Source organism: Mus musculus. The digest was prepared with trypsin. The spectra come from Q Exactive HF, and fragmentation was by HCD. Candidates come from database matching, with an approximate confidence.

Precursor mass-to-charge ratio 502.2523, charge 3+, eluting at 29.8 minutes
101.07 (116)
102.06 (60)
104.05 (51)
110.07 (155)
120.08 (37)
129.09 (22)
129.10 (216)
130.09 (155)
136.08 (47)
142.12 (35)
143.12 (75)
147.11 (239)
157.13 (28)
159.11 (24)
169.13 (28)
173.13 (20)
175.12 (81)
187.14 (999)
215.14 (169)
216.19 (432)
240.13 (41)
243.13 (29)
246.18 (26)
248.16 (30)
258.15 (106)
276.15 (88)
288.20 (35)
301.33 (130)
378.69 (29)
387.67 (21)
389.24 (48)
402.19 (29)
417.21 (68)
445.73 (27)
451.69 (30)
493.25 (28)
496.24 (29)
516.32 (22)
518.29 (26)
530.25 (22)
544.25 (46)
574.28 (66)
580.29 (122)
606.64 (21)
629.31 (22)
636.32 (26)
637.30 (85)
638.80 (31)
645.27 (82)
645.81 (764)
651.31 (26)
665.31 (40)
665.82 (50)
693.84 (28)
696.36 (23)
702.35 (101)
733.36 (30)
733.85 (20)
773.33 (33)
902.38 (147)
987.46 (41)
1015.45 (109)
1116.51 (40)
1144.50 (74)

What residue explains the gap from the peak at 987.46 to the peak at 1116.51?
Gap: 129.05 | Match: glutamate (E) | Residue mass: 129.04

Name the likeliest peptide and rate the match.
  TLMNRQDQELEK (confident, 99%)

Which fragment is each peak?
imm(Q) 101.07, imm(E) 102.06, imm(M) 104.05, y1-18 129.10, y1-17 130.09, y1 147.11, a2 187.14, b2 215.14, EL internal 243.13, y2-18 258.15, y2 276.15, y3 389.24, MNR internal 402.19, y4 518.29, MNRQ internal 530.25, y9^2 580.29, y5-17 629.31, y10-17^2 637.30, y10^2 645.81, y11-17^2 693.84, y11^2 702.35, b8 987.46, b9 1116.51

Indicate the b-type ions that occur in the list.
b2, b8 and b9.

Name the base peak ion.
You are looking at a2 at m/z 187.14, which corresponds to the first 2 residues (TL), charge 1+, minus CO.

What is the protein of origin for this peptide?
ATP-binding cassette sub-family C member 9 (Abcc9, P70170), residues 909 to 920 (shared; other genes: 2).

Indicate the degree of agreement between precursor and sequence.
The error is 0.0 ppm relative to the theoretical m/z of 502.2523.